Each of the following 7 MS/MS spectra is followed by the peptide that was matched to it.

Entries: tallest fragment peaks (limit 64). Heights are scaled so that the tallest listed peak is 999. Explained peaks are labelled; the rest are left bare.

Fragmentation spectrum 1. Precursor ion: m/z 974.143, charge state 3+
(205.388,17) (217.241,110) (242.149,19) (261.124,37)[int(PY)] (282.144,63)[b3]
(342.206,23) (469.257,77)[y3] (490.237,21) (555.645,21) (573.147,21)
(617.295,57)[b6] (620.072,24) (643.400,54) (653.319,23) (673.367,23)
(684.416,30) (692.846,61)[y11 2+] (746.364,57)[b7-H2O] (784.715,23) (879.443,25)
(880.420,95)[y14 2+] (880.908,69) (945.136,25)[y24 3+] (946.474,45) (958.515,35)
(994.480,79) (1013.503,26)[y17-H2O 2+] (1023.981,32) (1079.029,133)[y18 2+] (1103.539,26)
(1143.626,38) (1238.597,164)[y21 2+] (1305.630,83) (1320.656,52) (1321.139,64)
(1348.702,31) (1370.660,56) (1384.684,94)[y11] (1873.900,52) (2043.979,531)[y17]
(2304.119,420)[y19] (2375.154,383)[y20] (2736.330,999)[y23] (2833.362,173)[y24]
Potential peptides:
1) SPPYTAFLGNLPYDVSEESIRDFFR [90%]
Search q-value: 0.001
Order not shown by the fragments: G9-L11, P12-D14, V15-D22, F23-R25

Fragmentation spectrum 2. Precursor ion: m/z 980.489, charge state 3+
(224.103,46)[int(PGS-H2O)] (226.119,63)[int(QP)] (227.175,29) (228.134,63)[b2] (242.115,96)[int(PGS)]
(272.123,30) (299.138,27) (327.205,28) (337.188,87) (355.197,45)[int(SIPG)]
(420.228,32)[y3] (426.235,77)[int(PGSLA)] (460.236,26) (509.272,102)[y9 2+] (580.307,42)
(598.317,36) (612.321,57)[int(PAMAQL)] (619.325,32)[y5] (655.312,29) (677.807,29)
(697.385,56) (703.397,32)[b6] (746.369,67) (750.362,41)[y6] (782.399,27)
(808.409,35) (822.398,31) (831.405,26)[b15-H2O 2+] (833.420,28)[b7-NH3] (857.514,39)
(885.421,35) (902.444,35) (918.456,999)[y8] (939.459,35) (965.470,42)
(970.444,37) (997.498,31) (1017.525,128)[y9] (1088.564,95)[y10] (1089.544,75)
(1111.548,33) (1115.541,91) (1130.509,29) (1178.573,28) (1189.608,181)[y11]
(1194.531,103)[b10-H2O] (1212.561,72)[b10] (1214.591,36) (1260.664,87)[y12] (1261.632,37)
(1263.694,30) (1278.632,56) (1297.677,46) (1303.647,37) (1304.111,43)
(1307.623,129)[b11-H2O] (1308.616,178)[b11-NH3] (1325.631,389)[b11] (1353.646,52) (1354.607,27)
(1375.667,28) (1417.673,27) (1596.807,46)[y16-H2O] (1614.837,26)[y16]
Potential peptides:
1) INQPHIFDC(cam)SIPGSLATAVPAMAQLC(cam)K [99%]
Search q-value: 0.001
Order not shown by the fragments: I1-N2, Q3-I6, F7-S10, P12-L15, P20-A21, A23-Q24, L25-K27

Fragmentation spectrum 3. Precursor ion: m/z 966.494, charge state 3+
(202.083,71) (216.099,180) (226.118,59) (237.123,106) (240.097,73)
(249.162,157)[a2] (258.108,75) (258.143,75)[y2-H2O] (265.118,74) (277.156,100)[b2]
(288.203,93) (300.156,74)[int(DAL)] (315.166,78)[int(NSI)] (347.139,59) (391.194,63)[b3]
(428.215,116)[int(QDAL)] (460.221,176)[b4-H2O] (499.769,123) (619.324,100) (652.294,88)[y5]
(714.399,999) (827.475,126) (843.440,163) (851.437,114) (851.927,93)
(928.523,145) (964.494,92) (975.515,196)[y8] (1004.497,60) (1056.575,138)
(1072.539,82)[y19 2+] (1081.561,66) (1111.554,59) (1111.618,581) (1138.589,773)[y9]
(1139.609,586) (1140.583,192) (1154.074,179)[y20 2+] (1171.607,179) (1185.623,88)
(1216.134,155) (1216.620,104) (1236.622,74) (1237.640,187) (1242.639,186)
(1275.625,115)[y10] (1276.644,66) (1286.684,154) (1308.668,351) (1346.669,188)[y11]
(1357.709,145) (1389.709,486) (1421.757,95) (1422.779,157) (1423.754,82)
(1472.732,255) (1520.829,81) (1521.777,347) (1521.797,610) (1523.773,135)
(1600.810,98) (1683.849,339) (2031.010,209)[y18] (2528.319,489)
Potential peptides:
1) IYNSIYIGSQDALIAHYPLIFNDEK [90%]
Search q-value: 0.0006
Order not shown by the fragments: I1-Y2, S4-I5, G8-I14, P18-I20, F21-K25

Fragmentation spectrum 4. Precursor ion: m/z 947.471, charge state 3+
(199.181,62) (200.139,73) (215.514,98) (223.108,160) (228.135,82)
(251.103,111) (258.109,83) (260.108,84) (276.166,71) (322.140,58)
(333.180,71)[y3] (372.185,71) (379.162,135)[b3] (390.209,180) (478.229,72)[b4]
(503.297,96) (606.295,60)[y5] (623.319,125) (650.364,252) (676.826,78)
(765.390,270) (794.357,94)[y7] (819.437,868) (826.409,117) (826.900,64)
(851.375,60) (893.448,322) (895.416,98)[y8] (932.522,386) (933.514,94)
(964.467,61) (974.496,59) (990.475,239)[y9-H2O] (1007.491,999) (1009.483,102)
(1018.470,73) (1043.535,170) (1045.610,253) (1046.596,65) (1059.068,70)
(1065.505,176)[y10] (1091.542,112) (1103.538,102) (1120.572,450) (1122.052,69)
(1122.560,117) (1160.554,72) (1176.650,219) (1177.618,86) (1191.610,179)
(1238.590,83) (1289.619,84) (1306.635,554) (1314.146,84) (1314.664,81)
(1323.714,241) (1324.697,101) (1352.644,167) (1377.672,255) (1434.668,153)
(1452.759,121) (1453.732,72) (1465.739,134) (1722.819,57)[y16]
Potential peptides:
1) TYNVVLGSGQVVIGMEQGLTGMC(cam)IGEK [90%]
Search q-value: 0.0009
Order not shown by the fragments: T1-N3, V5-V11, V12-Q17, G18-L19, G21-M22, C23-I24, G25-K27

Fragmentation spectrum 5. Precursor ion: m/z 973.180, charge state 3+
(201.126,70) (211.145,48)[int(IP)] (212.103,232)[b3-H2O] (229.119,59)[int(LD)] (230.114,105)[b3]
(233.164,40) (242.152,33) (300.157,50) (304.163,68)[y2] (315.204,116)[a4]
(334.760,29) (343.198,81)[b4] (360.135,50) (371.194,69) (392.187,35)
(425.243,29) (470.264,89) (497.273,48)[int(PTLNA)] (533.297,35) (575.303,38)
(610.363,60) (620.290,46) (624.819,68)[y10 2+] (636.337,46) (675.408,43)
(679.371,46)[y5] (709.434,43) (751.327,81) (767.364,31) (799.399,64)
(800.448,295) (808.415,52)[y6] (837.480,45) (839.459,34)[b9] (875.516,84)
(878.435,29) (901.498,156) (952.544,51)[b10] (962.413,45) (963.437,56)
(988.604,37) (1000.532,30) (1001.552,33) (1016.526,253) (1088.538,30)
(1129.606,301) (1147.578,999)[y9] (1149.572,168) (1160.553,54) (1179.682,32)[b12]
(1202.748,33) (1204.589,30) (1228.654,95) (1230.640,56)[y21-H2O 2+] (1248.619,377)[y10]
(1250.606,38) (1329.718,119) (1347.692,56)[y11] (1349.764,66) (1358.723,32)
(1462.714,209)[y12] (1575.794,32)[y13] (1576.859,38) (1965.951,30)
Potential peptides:
1) ASAIPTLNAIVQYLDVTPNQEYLVER [99%]
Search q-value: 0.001
Order not shown by the fragments: A1-A3, P5-A9, V11-Q12, P18-Q20, Y22-V24, E25-R26

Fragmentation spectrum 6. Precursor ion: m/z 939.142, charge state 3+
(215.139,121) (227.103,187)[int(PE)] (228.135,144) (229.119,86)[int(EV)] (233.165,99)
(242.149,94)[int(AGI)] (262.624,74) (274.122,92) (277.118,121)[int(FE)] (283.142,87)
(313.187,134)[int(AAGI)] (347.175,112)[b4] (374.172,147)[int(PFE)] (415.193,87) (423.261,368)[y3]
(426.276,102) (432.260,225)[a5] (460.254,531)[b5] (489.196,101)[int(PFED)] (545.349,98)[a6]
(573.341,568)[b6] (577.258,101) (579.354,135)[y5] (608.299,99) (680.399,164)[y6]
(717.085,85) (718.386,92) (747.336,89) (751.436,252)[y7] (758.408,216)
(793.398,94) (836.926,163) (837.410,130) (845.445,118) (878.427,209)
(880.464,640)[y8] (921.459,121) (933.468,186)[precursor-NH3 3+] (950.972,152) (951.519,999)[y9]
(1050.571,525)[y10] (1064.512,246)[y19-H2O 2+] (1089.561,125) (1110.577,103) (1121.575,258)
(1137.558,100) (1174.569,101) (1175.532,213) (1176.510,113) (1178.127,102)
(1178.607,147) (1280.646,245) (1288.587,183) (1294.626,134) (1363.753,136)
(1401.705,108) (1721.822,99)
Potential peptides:
1) FAAGIIPFEDTPEFTEVAEATGVYLK [90%]
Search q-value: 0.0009
Order not shown by the fragments: F1-G4, P7-E16, G22-V23, Y24-K26

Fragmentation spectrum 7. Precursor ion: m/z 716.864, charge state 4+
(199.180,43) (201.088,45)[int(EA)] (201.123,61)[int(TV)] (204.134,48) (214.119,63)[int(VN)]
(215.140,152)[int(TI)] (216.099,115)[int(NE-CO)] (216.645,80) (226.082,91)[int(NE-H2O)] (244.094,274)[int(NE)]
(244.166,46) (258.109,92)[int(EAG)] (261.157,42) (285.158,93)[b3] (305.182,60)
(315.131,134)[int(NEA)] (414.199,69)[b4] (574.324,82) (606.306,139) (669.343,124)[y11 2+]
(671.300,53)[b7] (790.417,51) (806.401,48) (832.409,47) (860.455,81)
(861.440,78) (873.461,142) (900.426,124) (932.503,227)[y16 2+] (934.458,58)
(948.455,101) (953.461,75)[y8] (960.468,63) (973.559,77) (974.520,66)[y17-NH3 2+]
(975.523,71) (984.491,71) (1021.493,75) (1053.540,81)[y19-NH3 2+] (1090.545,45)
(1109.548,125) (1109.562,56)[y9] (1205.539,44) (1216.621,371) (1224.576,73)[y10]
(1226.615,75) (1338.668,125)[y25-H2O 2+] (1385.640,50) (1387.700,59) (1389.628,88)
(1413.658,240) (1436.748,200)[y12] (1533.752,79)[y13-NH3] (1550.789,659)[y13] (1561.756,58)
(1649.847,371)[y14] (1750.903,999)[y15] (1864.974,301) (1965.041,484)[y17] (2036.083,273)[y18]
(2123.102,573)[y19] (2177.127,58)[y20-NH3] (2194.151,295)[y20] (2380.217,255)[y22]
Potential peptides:
1) AVNEAGEASATITVNVLDRPGHC(cam)QNLK [99%]
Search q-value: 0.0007
Order not shown by the fragments: A1-N3, G6-E7, P20-K27

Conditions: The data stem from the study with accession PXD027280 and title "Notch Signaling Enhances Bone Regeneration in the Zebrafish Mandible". Organism(s): Danio rerio. The study asks how Notch signaling affects bone regeneration after mandibular injury in zebrafish, using pharmacological Notch inhibition and conditional transgenic Notch stimulation. Proteomics of the regenerating mandible tissue was used to examine how Notch shapes the metabolic landscape of the callus. The proteins underwent trypsin digestion. Spectra were acquired on Q Exactive HF. These are deconvoluted peaks, so an ion of higher charge, the precursor included, can appear at its 1+ m/z.